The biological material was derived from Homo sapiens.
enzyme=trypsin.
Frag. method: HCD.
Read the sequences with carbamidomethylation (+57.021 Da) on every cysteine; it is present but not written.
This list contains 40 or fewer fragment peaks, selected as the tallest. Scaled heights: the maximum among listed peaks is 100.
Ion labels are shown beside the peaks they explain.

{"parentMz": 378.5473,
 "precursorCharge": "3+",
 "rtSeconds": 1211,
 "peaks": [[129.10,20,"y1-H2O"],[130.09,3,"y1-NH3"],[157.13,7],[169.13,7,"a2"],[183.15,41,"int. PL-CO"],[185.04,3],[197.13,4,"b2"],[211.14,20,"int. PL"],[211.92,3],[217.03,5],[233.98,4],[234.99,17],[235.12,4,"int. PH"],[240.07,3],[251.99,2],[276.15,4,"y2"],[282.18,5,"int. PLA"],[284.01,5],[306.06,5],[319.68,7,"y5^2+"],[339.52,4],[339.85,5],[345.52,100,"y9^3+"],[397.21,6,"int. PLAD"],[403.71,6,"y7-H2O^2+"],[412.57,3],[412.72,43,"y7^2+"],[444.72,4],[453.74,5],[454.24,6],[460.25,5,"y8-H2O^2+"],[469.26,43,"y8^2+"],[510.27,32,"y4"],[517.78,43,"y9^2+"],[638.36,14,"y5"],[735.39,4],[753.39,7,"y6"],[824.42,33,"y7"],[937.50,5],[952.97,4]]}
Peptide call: VPLADKPHEK
Estimated confidence: 0.99
Mods: none
Theoretical neutral mass: 1132.6241 Da
Matched intensity: 83%
From protein: E3 ubiquitin-protein ligase TRIM23 (TRIM23, P36406)
Species: Homo sapiens
Observed mass: 1132.620 Da
Order not shown by the fragments: P7-H8, E9-K10